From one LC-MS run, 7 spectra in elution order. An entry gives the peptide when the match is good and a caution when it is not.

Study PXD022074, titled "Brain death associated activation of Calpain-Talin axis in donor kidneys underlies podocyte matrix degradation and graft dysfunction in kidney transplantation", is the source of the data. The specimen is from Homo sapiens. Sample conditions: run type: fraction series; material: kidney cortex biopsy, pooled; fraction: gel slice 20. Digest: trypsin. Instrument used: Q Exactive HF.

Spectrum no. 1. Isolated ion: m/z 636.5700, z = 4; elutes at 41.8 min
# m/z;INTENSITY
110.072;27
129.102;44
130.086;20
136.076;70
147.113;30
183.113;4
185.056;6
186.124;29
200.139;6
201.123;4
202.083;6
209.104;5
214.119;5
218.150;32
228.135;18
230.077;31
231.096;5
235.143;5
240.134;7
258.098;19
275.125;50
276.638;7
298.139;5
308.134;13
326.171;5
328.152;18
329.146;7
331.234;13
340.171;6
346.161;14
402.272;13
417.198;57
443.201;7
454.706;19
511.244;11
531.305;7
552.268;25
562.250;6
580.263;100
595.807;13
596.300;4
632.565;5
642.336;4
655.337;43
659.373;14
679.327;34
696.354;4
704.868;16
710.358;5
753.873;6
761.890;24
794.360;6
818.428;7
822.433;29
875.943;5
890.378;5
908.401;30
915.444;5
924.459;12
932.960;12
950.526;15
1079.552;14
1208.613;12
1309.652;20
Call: HHAAYVNN[+0.9840]LNVTEEKYQEALAK, probability 60% or HHAAYVN[+0.9840]NLNVTEEKYQEALAK, probability 40%
What each peak is, assuming the first: 147.113 (y1), 218.150 (y2), 331.234 (y3), 402.272 (y4), 531.305 (y5), 659.373 (y6), 822.433 (y7), 950.526 (y8), 1079.552 (y9), 1208.613 (y10), 1309.652 (y11), 655.337 (y11++), 704.868 (y12++), 761.890 (y13++), 818.428 (y14++), 875.943 (y15++), 932.960 (y16++), 275.125 (b2), 346.161 (b3), 417.198 (b4), 209.104 (b4++), 580.263 (b5), 679.327 (b6), 340.171 (b6++), 908.401 (b8), 454.706 (b8++), 511.244 (b9++), 129.102 (y1-H2O), 130.086 (y1-NH3), 200.139 (y2-H2O), 201.123 (y2-NH3), 642.336 (y6-NH3), 595.807 (y10-H2O++), 596.300 (y10-NH3++), 696.354 (y12-NH3++), 924.459 (y16-NH3++), 328.152 (b3-H2O), 562.250 (b5-H2O), 890.378 (b8-H2O), 552.268 (a5), 186.124 (int VN-CO), 202.083 (int NN[+0.9840]-CO), 214.119 (int VN), 228.135 (int LN), 230.077 (int NN[+0.9840]), 231.096 (int TE), 329.146 (int VNN[+0.9840]), 443.201 (int HAAY), 110.072 (imm. H), 136.076 (imm. Y)

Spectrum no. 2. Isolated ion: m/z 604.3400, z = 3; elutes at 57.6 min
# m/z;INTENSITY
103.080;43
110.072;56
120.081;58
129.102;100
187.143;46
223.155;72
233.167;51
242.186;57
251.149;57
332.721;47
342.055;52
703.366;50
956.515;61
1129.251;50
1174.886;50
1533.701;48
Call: no confident match

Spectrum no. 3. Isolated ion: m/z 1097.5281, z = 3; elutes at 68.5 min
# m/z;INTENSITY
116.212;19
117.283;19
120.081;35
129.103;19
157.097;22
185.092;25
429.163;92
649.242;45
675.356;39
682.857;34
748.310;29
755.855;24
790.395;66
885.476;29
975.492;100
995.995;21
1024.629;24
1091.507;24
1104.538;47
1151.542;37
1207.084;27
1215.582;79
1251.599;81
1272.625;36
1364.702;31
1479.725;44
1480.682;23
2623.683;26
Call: [+42.0106]-AAEDYGVIKTDMFQTVDLFEGKDMAAVQR, probability 35%
What each peak is: 675.356 (y6), 790.395 (y7), 975.492 (y9), 1104.538 (y10), 1251.599 (y11), 1364.702 (y12), 682.857 (y12++), 1479.725 (y13), 1151.542 (y20++), 1215.582 (y21++), 185.092 (b2), 429.163 (b4), 649.242 (b6), 748.310 (b7), 1207.084 (y21-NH3++), 157.097 (a2), 1091.507 (precursor-H2O+++), 120.081 (imm. F)

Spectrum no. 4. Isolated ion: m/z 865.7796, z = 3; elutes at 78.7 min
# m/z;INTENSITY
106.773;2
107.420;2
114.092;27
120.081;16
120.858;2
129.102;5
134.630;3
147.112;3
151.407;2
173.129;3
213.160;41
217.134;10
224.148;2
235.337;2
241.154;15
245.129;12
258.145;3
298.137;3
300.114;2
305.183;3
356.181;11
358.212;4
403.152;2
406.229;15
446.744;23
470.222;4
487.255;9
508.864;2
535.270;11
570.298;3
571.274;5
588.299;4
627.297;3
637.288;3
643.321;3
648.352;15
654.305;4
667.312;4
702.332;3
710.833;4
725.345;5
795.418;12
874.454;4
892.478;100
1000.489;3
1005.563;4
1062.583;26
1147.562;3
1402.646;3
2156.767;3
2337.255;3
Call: [+42.0106]-VVDNTTAKEFADSLGIPFLETSAK, probability 85%
Intensity explained: 90%
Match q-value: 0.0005
What each peak is: 147.112 (y1), 305.183 (y3), 406.229 (y4), 535.270 (y5), 648.352 (y6), 795.418 (y7), 892.478 (y8), 446.744 (y8++), 1005.563 (y9), 1062.583 (y10), 241.154 (b2), 356.181 (b3), 470.222 (b4), 571.274 (b5), 1000.489 (b9), 1147.562 (b10), 667.312 (b12++), 710.833 (b13++), 129.102 (y1-H2O), 874.454 (y8-H2O), 654.305 (b6-H2O), 725.345 (b7-H2O), 1402.646 (b13-H2O), 114.092 (a1), 213.160 (a2), 217.134 (int PF-CO), 245.129 (int PF), 258.145 (int KE), 358.212 (int IPF), 487.255 (int PFLE), 588.299 (int PFLET), 120.081 (imm. F)

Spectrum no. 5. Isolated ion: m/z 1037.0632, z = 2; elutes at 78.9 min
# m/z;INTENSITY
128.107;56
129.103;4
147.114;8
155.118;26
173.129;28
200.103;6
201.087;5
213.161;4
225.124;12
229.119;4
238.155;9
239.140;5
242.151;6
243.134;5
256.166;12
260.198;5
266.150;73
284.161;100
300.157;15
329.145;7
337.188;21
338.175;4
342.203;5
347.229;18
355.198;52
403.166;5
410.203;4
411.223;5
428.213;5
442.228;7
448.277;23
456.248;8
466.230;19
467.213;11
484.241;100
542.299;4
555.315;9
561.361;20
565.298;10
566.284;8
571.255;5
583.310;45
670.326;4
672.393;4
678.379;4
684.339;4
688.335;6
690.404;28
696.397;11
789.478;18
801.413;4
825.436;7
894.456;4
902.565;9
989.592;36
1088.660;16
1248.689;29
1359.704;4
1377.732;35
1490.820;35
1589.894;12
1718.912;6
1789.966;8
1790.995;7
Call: [+42.0106]-LQAEVLEC[+57.0215]VSLVELTSLK, probability 40%
What each peak is: 147.114 (y1), 260.198 (y2), 347.229 (y3), 448.277 (y4), 561.361 (y5), 690.404 (y6), 789.478 (y7), 902.565 (y8), 989.592 (y9), 1088.660 (y10), 1248.689 (y11), 1377.732 (y12), 1490.820 (y13), 1589.894 (y14), 1789.966 (y16), 284.161 (b2), 355.198 (b3), 484.241 (b4), 583.310 (b5), 696.397 (b6), 825.436 (b7), 129.103 (y1-H2O), 672.393 (y6-H2O), 266.150 (b2-H2O), 337.188 (b3-H2O), 338.175 (b3-NH3), 466.230 (b4-H2O), 467.213 (b4-NH3), 565.298 (b5-H2O), 566.284 (b5-NH3), 678.379 (b6-H2O), 128.107 (a1), 256.166 (a2), 456.248 (a4), 555.315 (a5), 200.103 (int QA), 201.087 (int AE), 213.161 (int VL), 225.124 (int LE-H2O), 229.119 (int EV), 243.134 (int LE), 300.157 (int AEV), 329.145 (int QAE), 342.203 (int EVL), 403.166 (int LEC[+57.0215]), 428.213 (int QAEV)

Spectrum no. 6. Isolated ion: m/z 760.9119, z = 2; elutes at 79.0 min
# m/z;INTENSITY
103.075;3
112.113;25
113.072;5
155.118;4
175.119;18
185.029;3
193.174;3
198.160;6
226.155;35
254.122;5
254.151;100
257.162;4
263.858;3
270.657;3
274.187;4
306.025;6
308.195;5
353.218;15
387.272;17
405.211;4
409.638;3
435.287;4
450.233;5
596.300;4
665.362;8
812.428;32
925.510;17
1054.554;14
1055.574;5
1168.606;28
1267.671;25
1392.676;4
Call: [+26.0157]-INVNEIFYDLVR, probability 80%
What each peak is: 175.119 (y1), 274.187 (y2), 387.272 (y3), 665.362 (y5), 812.428 (y6), 925.510 (y7), 1054.554 (y8), 1168.606 (y9), 1267.671 (y10), 254.151 (b2), 353.218 (b3), 596.300 (b5), 257.162 (y2-NH3), 450.233 (b4-NH3), 112.113 (a1), 226.155 (a2)

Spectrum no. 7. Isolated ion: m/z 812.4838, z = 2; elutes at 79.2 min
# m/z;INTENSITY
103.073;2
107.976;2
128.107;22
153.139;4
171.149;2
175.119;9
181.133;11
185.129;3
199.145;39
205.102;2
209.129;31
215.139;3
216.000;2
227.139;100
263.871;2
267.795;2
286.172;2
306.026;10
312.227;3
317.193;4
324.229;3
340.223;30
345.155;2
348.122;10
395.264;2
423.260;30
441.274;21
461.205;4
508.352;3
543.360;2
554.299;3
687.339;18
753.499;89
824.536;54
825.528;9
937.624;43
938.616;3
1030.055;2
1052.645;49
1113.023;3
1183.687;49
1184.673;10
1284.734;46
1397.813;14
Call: [+42.0106]-LALTMDLAPLLLAAR, probability 85%
Intensity explained: 90%
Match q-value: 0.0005
What each peak is: 175.119 (y1), 317.193 (y3), 543.360 (y5), 753.499 (y7), 824.536 (y8), 937.624 (y9), 1052.645 (y10), 1183.687 (y11), 1284.734 (y12), 1397.813 (y13), 227.139 (b2), 340.223 (b3), 441.274 (b4), 687.339 (b6), 209.129 (b2-H2O), 423.260 (b4-H2O), 554.299 (b5-H2O), 128.107 (a1), 199.145 (a2), 312.227 (a3), 185.129 (int AL), 215.139 (int LT), 324.229 (int PLL), 348.122 (int TMD), 395.264 (int LAPL), 461.205 (int LTMD), 508.352 (int PLLLA)